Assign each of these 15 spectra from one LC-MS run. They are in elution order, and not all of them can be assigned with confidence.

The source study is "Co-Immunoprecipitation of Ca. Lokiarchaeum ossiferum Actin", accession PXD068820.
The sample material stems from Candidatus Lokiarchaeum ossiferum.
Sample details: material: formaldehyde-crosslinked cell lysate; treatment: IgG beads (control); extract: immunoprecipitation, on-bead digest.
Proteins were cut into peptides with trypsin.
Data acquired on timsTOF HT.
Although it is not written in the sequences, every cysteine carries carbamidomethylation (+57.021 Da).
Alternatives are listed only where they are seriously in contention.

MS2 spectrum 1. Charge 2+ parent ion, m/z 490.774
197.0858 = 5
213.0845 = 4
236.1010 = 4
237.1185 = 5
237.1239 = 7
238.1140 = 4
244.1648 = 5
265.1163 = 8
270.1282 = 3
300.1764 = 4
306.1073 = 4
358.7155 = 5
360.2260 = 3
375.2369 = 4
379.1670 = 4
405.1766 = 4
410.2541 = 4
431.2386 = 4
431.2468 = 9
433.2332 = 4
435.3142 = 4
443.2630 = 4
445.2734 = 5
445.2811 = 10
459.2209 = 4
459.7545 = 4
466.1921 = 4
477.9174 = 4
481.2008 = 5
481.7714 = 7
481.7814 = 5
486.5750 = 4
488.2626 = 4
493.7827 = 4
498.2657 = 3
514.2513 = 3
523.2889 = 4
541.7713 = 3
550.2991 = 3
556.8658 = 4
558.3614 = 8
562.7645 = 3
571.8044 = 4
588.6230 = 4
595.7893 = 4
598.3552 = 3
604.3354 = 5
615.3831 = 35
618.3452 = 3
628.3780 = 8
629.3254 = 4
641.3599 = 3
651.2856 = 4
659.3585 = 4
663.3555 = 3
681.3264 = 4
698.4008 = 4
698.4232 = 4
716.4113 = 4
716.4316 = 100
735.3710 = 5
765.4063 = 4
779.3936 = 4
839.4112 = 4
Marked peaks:
  716.43 y(7)
  615.38 y(6)
  431.25 y(8)-18^2+
  265.12 b(2)
  558.36 y(5)
  481.77 precursor-18^2+
  237.12 a(2)
  445.27 y(4)
  735.37 b(7)
  358.72 y(7)^2+
  698.42 y(7)-18
  405.18 b(4)-18
  598.36 y(6)-17
Sequence: TYTGIAQVK [99%]
Molecular formula: C44H73N11O14

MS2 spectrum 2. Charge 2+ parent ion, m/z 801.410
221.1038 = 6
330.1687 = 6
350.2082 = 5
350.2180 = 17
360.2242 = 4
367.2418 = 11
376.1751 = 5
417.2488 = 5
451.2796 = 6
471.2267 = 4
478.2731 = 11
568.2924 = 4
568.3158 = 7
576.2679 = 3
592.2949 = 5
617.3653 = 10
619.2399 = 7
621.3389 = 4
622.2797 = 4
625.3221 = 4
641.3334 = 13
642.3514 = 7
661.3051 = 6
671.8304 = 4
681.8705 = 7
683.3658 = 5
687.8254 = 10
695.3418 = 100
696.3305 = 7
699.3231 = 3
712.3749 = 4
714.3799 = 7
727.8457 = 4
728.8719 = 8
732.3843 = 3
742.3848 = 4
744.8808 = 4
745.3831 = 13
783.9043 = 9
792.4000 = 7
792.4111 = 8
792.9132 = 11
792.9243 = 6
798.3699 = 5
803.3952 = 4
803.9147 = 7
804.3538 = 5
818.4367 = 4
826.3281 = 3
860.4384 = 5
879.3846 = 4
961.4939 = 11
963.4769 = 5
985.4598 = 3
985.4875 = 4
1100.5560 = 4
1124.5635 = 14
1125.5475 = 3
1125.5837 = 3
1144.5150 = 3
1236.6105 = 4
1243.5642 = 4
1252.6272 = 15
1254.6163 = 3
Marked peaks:
  695.34 y(12)^2+
  350.22 b(3)
  1252.63 y(11)
  1124.56 y(10)
  641.33 b(5)
  961.49 y(9)
  792.91 precursor-17^2+
  478.27 b(4)
  617.37 y(6)
  792.41 precursor-18^2+
  714.38 y(7)-18
  860.44 y(8)
  417.25 y(4)
  742.38 b(6)
  985.49 b(8)
  360.22 y(3)
  744.88 y(13)^2+
  732.38 y(7)
Sequence: LVHQYTQDISGNVK [99%]
Molecular formula: C70H112N20O23

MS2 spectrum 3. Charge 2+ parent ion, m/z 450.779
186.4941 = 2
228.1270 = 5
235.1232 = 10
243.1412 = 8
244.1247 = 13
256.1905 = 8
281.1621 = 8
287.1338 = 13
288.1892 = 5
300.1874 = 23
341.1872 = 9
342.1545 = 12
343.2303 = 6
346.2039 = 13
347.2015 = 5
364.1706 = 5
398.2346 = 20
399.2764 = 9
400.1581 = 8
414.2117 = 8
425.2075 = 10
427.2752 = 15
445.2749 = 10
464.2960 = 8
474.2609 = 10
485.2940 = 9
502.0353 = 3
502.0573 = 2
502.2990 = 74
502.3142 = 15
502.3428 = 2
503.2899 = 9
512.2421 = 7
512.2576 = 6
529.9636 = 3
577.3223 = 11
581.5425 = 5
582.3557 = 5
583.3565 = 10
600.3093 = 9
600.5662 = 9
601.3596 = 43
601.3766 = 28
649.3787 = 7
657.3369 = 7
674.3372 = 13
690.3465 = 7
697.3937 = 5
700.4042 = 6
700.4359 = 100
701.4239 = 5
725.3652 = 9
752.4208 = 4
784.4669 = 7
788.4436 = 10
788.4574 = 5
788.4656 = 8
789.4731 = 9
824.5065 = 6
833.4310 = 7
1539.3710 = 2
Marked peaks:
  700.44 y(8)
  502.30 y(6)
  601.36 y(7)
  300.19 b(3)
  346.20 y(4)
  445.27 y(5)
  243.14 y(6)-17^2+
Sequence: SLVVGVAAGK [99%]
Molecular formula: C40H73N11O12

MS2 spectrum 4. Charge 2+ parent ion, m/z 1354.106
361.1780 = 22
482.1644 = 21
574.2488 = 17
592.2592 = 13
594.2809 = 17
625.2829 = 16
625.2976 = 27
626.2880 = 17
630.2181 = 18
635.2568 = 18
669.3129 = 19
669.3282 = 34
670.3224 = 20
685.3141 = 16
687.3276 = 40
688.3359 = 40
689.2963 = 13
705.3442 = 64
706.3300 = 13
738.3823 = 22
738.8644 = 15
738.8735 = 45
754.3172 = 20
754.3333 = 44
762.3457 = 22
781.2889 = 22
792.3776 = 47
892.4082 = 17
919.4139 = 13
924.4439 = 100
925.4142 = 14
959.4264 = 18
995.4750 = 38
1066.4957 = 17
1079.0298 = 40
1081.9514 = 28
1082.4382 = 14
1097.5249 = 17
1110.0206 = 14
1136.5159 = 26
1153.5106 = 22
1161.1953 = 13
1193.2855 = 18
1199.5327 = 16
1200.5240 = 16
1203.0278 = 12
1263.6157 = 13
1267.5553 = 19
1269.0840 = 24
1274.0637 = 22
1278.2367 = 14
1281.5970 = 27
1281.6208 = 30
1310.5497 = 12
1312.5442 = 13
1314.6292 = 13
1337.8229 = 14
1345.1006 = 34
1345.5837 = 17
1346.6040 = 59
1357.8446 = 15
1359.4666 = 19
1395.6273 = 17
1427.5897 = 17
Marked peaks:
  924.44 y(8)
  705.34 b(7)
  792.38 b(8)
  754.33 y(6)
  687.33 b(7)-18
  995.48 y(9)
  1345.10 precursor-18^2+
  625.30 y(5)
  361.18 y(3)
  1345.58 precursor-17^2+
  1395.63 y(13)
  1427.59 b(13)
  574.25 b(6)-18
  592.26 b(6)
  1312.54 b(12)
  1203.03 y(22)^2+
Sequence: SSQTSTISYQDNDPSTAGIETYDAR [90%]
Molecular formula: C111H171N31O48

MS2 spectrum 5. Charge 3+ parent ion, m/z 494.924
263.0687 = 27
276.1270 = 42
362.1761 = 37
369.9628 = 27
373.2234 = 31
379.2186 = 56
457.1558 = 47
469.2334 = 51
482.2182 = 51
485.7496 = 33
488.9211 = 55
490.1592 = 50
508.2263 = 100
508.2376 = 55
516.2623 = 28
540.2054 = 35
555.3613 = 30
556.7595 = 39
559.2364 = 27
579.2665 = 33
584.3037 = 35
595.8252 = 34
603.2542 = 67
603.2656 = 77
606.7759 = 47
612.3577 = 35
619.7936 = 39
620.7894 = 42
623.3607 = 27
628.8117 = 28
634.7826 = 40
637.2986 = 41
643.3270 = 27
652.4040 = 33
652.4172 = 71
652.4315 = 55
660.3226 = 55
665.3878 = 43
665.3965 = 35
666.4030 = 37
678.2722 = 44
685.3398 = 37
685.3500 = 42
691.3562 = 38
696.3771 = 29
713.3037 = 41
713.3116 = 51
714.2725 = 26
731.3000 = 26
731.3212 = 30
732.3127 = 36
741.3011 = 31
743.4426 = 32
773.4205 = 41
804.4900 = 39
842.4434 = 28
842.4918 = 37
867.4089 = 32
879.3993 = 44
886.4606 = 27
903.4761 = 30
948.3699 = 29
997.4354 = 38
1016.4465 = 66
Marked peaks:
  508.23 y(8)^2+
  603.27 y(5)
  488.92 precursor-18^3+
  660.32 b(11)-17^2+
  713.31 y(6)-18
  619.79 y(10)-18^2+
  997.44 y(8)-18
  685.34 y(11)^2+
  731.32 y(6)
Sequence: LLQIHFQPDDEK [90%]
Molecular formula: C67H103N17O21

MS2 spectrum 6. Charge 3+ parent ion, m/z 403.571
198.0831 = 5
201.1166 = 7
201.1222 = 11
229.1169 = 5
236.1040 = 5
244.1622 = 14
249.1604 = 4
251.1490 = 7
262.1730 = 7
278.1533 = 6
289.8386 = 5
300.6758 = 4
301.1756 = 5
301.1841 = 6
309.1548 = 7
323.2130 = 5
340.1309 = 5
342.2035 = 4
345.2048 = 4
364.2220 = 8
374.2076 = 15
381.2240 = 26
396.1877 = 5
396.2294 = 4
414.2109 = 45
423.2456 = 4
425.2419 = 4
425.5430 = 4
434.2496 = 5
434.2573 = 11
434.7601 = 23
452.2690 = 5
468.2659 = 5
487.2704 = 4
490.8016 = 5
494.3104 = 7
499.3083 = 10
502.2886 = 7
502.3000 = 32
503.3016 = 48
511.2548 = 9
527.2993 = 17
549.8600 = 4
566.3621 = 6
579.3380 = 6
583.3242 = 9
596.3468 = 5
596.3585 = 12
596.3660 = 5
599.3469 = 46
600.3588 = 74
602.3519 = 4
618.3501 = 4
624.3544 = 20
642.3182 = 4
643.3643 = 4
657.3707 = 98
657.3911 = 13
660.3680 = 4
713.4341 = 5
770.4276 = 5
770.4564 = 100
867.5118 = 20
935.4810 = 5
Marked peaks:
  770.46 y(6)
  657.37 y(5)
  414.21 int(YIH)
  381.22 y(3)
  867.51 y(7)
  624.35 int(PLYIH)
  527.30 int(LYIH)
  374.21 int(PLY)
  244.16 y(2)
  434.26 y(7)^2+
  201.12 a(2)
  494.31 y(4)
  229.12 b(2)
  289.84 y(7)^3+
  490.80 y(8)^2+
  342.20 b(3)
Sequence: EVIPLYIHPK [99%]
Molecular formula: C59H93N13O14

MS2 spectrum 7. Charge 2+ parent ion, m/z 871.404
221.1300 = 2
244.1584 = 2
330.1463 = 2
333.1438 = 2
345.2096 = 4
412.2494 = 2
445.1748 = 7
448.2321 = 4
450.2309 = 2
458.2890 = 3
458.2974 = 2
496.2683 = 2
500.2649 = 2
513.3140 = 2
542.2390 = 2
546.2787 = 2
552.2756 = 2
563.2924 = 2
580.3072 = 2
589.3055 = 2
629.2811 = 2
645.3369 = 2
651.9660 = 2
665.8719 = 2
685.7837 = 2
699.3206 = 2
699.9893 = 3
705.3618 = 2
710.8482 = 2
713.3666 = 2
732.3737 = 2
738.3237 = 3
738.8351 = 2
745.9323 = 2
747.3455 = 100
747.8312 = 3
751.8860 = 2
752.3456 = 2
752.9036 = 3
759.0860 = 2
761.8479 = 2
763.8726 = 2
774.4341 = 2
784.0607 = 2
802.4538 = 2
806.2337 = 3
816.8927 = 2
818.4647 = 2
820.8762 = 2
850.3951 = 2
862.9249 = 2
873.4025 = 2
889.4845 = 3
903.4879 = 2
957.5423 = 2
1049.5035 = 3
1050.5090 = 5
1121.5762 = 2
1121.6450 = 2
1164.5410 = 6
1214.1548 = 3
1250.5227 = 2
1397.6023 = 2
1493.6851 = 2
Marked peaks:
  747.35 y(13)^2+
  445.17 int(PTMD)
  1164.54 y(10)
  345.21 y(3)
  889.48 y(8)
  1049.50 y(9)
  330.15 int(PTM)
  820.88 y(14)^2+
  221.13 a(2)
  802.45 y(7)
  738.84 y(13)-17^2+
  1493.69 y(13)
  1397.60 b(12)
  458.30 y(4)
Sequence: TFPTMDCSACIITPK [80%] / TFPTMDCSACILTPK [15%]
The I/L forms fit the peaks equally well.

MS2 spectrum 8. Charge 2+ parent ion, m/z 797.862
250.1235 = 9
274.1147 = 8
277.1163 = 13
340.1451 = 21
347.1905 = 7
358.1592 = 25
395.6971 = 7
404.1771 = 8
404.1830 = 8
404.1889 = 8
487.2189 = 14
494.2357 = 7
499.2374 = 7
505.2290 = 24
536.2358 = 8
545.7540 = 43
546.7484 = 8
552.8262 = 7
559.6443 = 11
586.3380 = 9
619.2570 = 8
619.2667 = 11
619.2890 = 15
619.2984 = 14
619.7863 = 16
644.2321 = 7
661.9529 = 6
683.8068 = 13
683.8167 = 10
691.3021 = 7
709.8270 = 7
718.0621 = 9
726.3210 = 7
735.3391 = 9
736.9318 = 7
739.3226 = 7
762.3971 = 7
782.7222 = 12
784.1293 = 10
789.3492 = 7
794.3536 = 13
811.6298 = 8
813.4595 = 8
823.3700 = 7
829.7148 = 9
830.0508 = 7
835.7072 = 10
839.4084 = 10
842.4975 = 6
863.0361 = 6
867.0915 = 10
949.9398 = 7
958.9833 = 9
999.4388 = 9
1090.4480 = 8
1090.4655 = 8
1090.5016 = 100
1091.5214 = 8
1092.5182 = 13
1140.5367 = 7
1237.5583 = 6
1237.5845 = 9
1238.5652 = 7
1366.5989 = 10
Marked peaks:
  1090.50 y(9)
  545.75 y(9)^2+
  358.16 b(3)
  505.23 b(4)
  340.15 b(3)-18
  619.79 y(10)^2+ isotope
  619.29 y(10)^2+
  487.22 b(4)-18
  794.35 y(6)
  277.12 int(EF)
  683.81 y(11)^2+
  1366.60 y(11)
  726.32 int(PAQNWE)
  494.24 y(4)
  1238.57 y(10) isotope
  789.35 precursor-17^2+
  1237.56 y(10)
Sequence: EVEFPAQNWESMK [90%]
Molecular formula: C71H103N17O23S

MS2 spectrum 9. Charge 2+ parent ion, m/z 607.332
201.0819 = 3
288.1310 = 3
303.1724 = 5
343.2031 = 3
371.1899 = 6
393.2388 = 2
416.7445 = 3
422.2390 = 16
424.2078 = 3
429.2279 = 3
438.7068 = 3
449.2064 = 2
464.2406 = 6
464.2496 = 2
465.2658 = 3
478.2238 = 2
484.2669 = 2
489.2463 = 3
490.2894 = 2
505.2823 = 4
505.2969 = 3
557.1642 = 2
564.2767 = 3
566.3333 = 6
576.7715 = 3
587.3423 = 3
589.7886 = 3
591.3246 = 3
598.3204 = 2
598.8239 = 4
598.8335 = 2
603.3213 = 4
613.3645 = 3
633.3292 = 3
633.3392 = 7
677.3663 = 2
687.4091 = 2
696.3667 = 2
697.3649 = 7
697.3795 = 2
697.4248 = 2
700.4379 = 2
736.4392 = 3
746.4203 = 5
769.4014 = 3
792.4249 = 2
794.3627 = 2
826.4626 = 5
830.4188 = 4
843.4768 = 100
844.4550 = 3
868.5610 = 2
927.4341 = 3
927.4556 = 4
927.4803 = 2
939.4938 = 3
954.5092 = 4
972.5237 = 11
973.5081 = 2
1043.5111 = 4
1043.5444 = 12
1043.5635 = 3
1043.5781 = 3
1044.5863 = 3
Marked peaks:
  843.48 y(7)
  422.24 y(7)^2+
  972.52 y(8)
  633.34 y(5)
  566.33 int(PLQNL)
  371.19 b(4)
  826.46 y(7)-17
  746.42 y(6)
  505.28 y(4)
  954.51 y(8)-18
  598.82 precursor-17^2+
  1043.56 y(9)
  598.32 precursor-18^2+
Sequence: GLAEPLQNLMK [99%]
Molecular formula: C53H92N14O16S

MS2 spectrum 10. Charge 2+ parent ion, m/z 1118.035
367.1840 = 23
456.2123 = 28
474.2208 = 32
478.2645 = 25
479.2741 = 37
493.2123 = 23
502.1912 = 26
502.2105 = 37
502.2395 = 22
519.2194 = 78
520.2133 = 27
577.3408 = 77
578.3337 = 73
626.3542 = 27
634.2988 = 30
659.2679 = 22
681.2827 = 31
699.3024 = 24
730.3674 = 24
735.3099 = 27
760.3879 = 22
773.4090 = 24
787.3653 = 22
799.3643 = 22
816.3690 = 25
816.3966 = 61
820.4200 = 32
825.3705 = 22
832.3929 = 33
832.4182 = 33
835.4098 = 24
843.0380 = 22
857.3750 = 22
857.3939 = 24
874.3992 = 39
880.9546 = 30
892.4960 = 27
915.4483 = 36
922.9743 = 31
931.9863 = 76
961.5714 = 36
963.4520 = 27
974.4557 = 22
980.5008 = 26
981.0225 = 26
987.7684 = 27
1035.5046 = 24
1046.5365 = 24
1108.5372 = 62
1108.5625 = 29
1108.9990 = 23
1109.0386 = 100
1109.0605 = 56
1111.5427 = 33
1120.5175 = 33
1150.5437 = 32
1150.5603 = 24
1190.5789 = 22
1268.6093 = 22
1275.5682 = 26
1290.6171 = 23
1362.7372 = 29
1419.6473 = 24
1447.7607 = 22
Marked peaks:
  1109.04 precursor-18^2+
  519.22 b(5)
  816.40 b(8)
  915.45 b(9)
  832.39 y(8)
  634.30 y(6)
  502.19 b(5)-17
  1419.65 y(13)
  799.36 b(8)-17
Sequence: AFANDPSIVMLDEPTGDLDSK [90%]
Molecular formula: C96H151N23O36S

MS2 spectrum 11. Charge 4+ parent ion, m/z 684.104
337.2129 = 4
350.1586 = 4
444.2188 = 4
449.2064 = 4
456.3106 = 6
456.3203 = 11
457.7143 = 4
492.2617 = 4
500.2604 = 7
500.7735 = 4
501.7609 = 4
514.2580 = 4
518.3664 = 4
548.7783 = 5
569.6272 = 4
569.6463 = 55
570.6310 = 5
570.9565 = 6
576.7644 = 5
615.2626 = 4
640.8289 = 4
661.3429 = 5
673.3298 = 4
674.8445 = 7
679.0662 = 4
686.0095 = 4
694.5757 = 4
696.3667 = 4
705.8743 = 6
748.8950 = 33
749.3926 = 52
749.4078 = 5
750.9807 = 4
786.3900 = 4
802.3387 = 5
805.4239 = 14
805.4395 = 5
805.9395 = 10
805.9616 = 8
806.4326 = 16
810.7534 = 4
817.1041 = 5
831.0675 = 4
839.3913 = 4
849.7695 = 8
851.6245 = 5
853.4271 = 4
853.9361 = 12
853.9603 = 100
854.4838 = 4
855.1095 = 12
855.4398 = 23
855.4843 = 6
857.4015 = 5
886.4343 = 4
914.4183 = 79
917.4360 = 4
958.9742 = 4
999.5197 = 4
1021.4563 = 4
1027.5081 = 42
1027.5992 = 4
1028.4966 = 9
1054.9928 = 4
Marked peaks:
  853.96 y(15)^2+
  914.42 b(8)
  569.65 y(15)^3+
  749.39 y(13)^2+ isotope
  1027.51 b(9)
  748.90 y(13)^2+
  855.44 y(22)^3+ isotope
  855.11 y(22)^3+
  456.32 y(4)
  805.44 y(14)^2+
  661.34 y(11)-17^2+
  999.52 a(9)
  514.26 b(9)^2+
  696.37 y(12)-18^2+
  457.71 b(8)^2+
  501.76 y(9)-17^2+
  886.43 a(8)
  449.21 b(8)-17^2+
Sequence: GIDERVDELPISAYRDDFSVPVLK [90%]
Molecular formula: C122H193N31O40

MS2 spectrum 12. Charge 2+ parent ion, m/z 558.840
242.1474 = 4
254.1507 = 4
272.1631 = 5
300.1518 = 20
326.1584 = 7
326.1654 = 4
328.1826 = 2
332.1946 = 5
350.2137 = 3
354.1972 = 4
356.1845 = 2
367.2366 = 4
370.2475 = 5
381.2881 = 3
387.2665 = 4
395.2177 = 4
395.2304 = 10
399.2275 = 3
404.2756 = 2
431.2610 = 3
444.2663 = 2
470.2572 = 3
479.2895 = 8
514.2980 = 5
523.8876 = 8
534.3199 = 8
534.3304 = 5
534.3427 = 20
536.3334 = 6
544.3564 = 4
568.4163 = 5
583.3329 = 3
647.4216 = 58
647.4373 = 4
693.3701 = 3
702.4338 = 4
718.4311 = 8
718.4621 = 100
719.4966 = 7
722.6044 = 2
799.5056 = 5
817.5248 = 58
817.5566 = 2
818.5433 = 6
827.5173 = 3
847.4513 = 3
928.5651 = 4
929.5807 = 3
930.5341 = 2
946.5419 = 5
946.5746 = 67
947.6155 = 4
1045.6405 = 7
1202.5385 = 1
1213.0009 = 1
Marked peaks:
  718.46 y(6)
  946.57 y(8)
  817.52 y(7)
  647.42 y(5)
  300.15 b(3)
  534.34 y(4)
  1045.64 y(9)
  272.16 a(3)
  332.19 int(ALF)
  370.25 y(3)-17
  387.27 y(3)
  928.57 y(8)-18
  470.26 b(5)
  399.23 b(4)
  431.26 int(VALF)
Sequence: AVEVALFVLR [99%]
Molecular formula: C53H89N13O13

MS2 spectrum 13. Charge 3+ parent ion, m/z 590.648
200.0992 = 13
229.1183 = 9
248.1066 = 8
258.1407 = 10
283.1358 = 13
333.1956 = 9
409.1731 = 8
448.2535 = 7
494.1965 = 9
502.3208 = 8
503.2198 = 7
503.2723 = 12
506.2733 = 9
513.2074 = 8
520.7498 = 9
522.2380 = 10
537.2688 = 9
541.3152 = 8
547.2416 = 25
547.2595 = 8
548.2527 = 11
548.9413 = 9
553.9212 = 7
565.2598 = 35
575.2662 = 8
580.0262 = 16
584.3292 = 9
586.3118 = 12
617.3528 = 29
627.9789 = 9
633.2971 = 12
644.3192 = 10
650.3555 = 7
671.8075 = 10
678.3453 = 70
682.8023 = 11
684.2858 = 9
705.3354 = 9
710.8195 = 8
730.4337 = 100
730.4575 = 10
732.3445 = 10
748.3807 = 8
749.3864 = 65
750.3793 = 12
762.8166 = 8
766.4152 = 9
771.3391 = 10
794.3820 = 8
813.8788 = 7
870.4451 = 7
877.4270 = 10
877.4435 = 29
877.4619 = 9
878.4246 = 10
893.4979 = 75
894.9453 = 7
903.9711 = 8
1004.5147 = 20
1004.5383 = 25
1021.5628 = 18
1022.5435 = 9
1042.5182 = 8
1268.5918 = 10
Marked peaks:
  730.43 y(6)
  893.50 y(7)
  678.35 b(6)
  749.39 b(7)
  565.26 b(5)
  617.35 y(5)
  877.44 b(8)
  1004.54 y(8)-17
  1021.56 y(8)
  283.14 b(5)^2+
  732.34 b(7)-17
  258.14 y(2)-18
  1268.59 b(11)
  520.75 b(9)^2+
  229.12 int(LD)
  537.27 a(5)
  502.32 y(4)
  547.26 b(5)-18
  650.36 a(6)
Sequence: KGDYTIAQYLDILEK [99%]
Molecular formula: C81H128N18O26

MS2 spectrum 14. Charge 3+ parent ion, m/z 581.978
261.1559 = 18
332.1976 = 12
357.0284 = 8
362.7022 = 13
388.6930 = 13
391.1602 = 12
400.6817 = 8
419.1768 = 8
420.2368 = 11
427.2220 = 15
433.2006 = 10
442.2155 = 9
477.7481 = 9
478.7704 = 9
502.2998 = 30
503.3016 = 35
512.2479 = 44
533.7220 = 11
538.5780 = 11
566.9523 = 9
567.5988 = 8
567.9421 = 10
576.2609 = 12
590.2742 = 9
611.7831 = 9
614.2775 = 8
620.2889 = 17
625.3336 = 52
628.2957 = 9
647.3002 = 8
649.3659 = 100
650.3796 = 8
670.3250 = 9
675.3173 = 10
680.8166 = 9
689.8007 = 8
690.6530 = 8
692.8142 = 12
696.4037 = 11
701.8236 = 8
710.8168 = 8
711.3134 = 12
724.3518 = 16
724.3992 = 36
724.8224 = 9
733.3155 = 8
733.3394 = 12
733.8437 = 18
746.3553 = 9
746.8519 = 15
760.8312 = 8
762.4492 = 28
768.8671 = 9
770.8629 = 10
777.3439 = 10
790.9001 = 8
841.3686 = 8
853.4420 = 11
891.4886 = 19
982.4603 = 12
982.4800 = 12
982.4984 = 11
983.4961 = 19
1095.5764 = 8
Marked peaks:
  649.37 y(6)
  625.33 b(5)
  512.25 b(4)
  724.40 b(6)
  502.30 y(5)
  762.45 y(7)
  891.49 y(8)
  261.16 y(2)
  427.22 b(7)^2+
  362.70 b(6)^2+
  982.48 b(8)
  332.20 y(3)
  696.40 a(6)
  853.44 b(7)
  1095.58 b(9)
  790.90 b(14)-17^2+
Sequence: ERPEIVEEIFGLANK [98%]
Molecular formula: C78H126N20O25

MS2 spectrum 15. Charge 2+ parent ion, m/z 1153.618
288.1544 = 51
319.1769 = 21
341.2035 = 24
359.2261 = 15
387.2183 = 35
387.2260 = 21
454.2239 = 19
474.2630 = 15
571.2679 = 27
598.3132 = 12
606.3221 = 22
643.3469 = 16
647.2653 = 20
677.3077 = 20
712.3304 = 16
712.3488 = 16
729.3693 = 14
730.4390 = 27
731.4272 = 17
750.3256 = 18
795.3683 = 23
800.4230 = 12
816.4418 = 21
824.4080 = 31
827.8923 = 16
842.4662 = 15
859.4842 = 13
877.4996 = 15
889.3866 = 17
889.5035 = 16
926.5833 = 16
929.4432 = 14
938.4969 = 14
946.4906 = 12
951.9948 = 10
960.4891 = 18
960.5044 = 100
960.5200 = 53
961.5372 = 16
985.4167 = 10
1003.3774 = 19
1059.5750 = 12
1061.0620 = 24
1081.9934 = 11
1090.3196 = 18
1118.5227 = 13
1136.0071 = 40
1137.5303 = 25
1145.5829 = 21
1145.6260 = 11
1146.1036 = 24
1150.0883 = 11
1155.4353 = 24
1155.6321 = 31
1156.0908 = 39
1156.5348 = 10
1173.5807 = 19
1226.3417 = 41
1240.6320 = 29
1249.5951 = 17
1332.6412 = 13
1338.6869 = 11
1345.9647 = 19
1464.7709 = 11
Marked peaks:
  960.50 y(18)^2+
  288.15 b(3)
  824.41 y(7)
  387.23 b(4)
  454.22 y(4)
  359.23 a(4)
  842.47 b(9)
  938.50 b(10)-18
  729.37 b(8)
  1059.58 y(20)^2+
  1464.77 y(13)
  951.99 y(18)-17^2+
Sequence: STVVPGTSLNTVNVLLEQYSGK [90%]
Molecular formula: C101H168N26O35